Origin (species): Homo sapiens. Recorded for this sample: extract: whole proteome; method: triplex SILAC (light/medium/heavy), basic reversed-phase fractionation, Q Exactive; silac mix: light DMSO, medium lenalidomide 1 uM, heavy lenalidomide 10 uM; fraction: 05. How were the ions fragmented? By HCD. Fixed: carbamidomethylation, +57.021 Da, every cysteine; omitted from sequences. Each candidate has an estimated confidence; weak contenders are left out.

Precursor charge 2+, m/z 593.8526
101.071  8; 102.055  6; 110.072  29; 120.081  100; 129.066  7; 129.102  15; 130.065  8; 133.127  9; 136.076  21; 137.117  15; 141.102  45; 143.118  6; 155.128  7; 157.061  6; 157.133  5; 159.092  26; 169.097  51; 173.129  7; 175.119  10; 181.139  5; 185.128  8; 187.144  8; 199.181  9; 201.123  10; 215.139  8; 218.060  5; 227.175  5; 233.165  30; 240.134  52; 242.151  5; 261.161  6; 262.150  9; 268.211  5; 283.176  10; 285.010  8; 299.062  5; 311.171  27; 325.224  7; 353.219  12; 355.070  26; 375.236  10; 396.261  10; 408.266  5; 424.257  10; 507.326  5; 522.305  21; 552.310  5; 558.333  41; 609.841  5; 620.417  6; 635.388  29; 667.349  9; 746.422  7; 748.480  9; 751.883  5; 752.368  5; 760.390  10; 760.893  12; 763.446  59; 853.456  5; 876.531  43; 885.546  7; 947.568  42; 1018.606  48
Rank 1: APAALQLFLSR
Confidence: confident, 99%
Next best: nothing close
Monoisotopic mass: 1185.6870 Da; Matched intensity: 69%; Bonds covered: 10 of 10; Protein match: Capping protein, Arp2/3 and myosin-I linker protein 2 (CARMIL2, Q6F5E8); Position in protein: 450-460; Species: Homo sapiens; Neutral mass: 1185.691 Da; Order not shown by the fragments: none
Fragment annotation: [(175.12, "y1+"), (262.15, "y2+"), (375.24, "y3+"), (522.31, "y4+"), (635.39, "y5+"), (763.45, "y6+"), (876.53, "y7+"), (947.57, "y8+"), (1018.61, "y9+"), (558.33, "y10++"), (169.10, "b2+"), (240.13, "b3+"), (311.17, "b4+"), (424.26, "b5+"), (552.31, "b6+"), (746.42, "y6-NH3+"), (141.10, "a2+"), (283.18, "a4+"), (396.26, "a5+"), (157.13, "int(AL-CO)"), (173.13, "int(LS-CO)"), (185.13, "int(AL)"), (201.12, "int(LS)"), (233.17, "int(LF-CO)"), (242.15, "int(LQ)"), (261.16, "int(LF)"), (353.22, "int(PAAL)"), (101.07, "Imm-Q"), (120.08, "Imm-F")]